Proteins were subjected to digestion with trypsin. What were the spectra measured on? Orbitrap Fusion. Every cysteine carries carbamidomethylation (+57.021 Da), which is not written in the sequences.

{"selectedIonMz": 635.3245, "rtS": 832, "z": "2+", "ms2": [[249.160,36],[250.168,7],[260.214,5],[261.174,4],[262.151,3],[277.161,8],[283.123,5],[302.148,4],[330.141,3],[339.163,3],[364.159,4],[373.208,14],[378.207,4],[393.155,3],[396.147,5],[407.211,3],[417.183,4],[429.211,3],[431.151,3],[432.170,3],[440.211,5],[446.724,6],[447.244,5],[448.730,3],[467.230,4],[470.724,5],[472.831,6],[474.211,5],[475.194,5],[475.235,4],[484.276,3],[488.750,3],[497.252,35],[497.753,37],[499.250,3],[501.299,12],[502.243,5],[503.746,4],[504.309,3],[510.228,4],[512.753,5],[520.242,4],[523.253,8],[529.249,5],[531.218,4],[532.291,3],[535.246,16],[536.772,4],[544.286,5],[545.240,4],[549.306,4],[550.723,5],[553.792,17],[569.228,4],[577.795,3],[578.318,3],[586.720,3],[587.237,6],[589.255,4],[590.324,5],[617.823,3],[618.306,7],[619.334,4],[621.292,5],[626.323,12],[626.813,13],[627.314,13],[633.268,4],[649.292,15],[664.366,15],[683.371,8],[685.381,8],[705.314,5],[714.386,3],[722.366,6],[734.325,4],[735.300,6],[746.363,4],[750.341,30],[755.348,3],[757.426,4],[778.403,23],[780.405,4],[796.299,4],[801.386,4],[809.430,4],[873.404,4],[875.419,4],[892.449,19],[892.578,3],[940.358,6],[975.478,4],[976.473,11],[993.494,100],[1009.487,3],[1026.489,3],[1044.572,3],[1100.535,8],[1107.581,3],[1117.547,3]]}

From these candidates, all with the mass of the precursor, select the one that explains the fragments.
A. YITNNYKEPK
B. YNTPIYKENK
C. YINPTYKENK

Choice A (YITNNYKEPK).

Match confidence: 0.99
Peak identities:
y8+	993.49
y8++ isotope	497.75
a2+	249.16
y8++	497.25
y6+	778.40
y7+	892.45
y9++	553.79
int(NYKE)	535.25
y5+	664.37
y3+	373.21
precursor-NH3++ isotope	627.31
precursor-NH3++	626.81
precursor-H2O++	626.32
y4+	501.30
y8-NH3+	976.47
y7++	446.72
b5-NH3+	589.26
y8-H2O+	975.48
b3+	378.21
y7-NH3+	875.42
int(TNN)	330.14
y4-NH3+	484.28
b8+	1026.49